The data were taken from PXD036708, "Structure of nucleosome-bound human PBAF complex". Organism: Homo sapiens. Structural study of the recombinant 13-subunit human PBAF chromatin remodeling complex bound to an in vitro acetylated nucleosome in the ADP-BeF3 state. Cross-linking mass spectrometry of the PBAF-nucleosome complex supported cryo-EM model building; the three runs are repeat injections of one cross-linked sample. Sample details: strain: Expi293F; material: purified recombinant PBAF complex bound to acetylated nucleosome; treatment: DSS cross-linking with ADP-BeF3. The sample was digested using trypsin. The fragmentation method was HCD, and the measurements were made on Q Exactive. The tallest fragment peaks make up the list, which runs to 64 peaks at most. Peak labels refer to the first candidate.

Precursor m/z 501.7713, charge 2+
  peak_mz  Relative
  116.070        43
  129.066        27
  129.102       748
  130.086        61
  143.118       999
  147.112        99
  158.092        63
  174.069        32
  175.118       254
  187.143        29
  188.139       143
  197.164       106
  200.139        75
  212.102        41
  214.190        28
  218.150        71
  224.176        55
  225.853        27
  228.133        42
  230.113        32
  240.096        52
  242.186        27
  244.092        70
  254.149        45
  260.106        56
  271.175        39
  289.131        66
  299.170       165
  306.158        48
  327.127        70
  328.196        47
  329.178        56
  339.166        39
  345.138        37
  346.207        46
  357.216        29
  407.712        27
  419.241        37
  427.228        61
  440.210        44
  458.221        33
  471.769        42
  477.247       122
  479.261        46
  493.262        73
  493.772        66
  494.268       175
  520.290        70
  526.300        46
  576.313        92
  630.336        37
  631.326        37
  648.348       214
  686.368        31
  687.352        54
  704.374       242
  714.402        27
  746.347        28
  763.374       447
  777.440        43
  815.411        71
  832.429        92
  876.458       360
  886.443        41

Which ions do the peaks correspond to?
{"y1+ +K": 147.112, "y2+ +A": 218.150, "y3+ +Q": 346.207, "y4+ +M": 477.247, "y5+ +V": 576.313, "y6+ +Q": 704.374, "y7+ +Q": 832.429, "b2+ +(cam)-LQ": 299.170, "b3+ +Q": 427.228, "b4+ +V": 526.300, "y1-H2O+": 129.102, "y1-NH3+": 130.086, "y2-H2O+": 200.139, "y3-H2O+": 328.196, "y3-NH3+": 329.178, "y6-NH3+": 687.352, "y7-NH3+": 815.411, "a1+": 143.118, "a2+": 271.175, "parent-NH3++": 493.262}

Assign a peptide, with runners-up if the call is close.
(cam)-LQQVMQAK (prob. 0.90)

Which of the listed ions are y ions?
y1, y2, y3, y4, y5, y6 and y7.

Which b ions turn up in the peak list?
b2, b3 and b4.